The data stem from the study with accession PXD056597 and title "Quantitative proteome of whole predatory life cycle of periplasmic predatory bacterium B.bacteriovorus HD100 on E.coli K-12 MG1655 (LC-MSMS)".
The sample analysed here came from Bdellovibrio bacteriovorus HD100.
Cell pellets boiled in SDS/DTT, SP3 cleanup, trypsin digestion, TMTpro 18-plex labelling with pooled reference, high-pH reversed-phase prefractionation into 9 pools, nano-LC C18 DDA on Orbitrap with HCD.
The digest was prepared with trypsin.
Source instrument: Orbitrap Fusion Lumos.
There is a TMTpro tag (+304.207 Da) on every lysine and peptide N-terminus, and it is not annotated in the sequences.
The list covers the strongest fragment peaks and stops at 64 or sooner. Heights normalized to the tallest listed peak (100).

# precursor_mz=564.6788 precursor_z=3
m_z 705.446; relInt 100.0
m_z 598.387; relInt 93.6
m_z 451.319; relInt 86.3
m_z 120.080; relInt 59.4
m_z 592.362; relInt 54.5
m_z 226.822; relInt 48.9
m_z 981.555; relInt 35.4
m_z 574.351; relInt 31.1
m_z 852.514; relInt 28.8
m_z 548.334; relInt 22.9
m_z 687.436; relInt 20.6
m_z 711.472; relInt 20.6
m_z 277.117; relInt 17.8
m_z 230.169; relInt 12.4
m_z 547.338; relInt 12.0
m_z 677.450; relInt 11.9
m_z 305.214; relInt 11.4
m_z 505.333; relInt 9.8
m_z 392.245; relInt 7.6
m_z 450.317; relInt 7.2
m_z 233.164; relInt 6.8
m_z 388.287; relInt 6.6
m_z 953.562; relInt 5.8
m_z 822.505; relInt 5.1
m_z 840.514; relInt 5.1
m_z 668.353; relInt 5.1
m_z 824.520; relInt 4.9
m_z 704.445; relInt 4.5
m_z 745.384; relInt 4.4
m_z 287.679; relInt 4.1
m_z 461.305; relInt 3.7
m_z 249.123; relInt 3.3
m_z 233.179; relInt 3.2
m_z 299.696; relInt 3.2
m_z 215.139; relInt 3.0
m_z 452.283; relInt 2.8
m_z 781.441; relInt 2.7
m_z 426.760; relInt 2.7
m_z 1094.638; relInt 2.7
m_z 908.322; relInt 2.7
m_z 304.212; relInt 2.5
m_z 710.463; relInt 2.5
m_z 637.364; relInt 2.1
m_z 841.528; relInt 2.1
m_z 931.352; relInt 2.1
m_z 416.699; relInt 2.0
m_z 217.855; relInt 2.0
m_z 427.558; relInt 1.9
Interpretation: SLSLFELFK
Est. probability: 99%
Lower-ranked matches: none in contention
Modifications: only the fixed ones
Chemical formula: C69[13C]14H132N12[15N]4O20
Mass error: -0.5 ppm
Explained intensity: 78%
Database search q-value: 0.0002
Protein: Tryptophan halogenase (prnA, Q6MN71)
Taxon: Bdellovibrio bacteriovorus
Order not fixed by the main ion series: none
Matched peaks: F immonium = 120.08; FE-28 internal = 249.12; FE internal = 277.12; y2^2 = 299.70; cleaved tag = 305.21; b1 = 392.25; y1 = 451.32; b2 = 505.33; b3-18 = 574.35; b3 = 592.36; y2 = 598.39; a4 = 677.45; b4-18 = 687.44; b4 = 705.45; y3 = 711.47; y4-18 = 822.51; a5 = 824.52; y4 = 840.51; b5 = 852.51; a6 = 953.56; b6 = 981.56; b7 = 1094.64